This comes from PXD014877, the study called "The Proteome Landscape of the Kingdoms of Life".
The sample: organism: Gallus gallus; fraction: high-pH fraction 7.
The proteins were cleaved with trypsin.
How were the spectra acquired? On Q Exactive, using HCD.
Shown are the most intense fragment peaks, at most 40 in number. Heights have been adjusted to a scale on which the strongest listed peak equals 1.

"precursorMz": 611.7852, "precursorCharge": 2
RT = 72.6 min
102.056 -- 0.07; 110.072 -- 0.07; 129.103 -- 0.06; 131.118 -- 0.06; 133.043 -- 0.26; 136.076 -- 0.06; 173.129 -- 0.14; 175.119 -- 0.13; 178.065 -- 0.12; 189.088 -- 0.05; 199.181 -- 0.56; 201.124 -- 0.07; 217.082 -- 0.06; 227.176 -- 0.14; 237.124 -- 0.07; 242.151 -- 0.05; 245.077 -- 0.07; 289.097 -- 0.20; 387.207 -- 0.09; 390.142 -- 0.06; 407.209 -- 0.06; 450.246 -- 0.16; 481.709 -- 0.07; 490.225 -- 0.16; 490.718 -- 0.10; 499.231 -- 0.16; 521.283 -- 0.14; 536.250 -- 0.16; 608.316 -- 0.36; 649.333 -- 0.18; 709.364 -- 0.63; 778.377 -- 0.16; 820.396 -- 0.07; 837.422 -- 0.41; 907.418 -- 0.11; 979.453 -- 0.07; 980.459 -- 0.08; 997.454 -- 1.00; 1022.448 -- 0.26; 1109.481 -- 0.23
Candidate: LSDEEIEMTR
Confidence in the match: 99%
Could also be: none found
Modified residues: none | Formula: C49H83N13O21S | Precursor error: +0.9 ppm | Matched intensity: 23% | Cleavages seen: 8 of 9 | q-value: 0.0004 | Precursor neutral mass: 1221.556 Da | Residues whose order the peaks leave open: M8-T9
Annotated peaks:
y1 175.119
y3 407.209
y4 536.250
y5 649.333
y6 778.377
y7 907.418
y8 1022.448
y9 1109.481
b2 201.124
a2 173.129
E immonium 102.056
Probable second peptide in the scan: LIC(+57.02)QTSAGAFR (2+), giving b2 227.176, b3 387.207, y4 450.246, y5 521.283, y6 608.316, y7 709.364, y8 837.422, y9 997.454